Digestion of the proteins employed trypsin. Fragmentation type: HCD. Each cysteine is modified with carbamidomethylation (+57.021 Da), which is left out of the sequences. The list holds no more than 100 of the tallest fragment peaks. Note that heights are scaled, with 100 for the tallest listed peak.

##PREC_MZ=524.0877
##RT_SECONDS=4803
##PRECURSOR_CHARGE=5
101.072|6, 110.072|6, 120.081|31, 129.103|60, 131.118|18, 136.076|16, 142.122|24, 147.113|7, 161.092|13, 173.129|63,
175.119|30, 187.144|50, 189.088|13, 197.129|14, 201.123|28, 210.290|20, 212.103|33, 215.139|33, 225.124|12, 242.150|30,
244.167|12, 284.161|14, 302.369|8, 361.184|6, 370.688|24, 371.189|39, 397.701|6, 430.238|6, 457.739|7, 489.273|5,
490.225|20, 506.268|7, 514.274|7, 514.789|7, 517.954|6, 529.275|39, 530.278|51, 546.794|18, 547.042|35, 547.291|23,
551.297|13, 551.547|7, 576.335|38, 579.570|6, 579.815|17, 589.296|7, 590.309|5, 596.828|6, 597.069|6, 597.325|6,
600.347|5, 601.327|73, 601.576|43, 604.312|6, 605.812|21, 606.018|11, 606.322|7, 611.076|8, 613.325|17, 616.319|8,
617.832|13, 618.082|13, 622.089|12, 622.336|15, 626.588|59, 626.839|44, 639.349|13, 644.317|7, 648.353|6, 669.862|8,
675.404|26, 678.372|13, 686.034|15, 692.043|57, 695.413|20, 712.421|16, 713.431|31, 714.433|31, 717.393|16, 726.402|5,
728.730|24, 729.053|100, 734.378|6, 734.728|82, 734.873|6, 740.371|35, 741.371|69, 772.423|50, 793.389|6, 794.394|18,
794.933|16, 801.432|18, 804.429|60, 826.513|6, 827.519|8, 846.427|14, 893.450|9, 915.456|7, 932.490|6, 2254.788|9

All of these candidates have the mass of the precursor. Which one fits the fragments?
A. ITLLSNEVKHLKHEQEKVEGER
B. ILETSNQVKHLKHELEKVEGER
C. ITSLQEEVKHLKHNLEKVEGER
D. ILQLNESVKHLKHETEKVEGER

Answer: C, ITSLQEEVKHLKHNLEKVEGER. Matched b and y ions by option: 8 for A, 6 for B, 17 for C and 6 for D.

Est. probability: 0.99
What each peak is: 175.119 [y(1)+ +R], 361.184 [y(3)+ +GE], 490.225 [y(4)+ +E], 589.296 [y(5)+ +V], 717.393 [y(6)+ +K], 846.427 [y(7)+ +E], 605.812 [y(10)++ +HNL], 669.862 [y(11)++ +K], 726.402 [y(12)++ +L], 794.933 [y(13)++ +H], 606.018 [y(15)+++ +VK], 692.043 [y(17)+++ +EE], 734.728 [y(18)+++ +Q], 801.432 [y(20)+++ +SL], 215.139 [b(2)+ +IT], 514.789 [b(9)++], 772.423 [b(13)++], 197.129 [b(2)-H2O+], 284.161 [b(3)-H2O+], 506.268 [b(9)-NH3++], 187.144 [a(2)+], 101.072 [imm. Q], 110.072 [imm. H]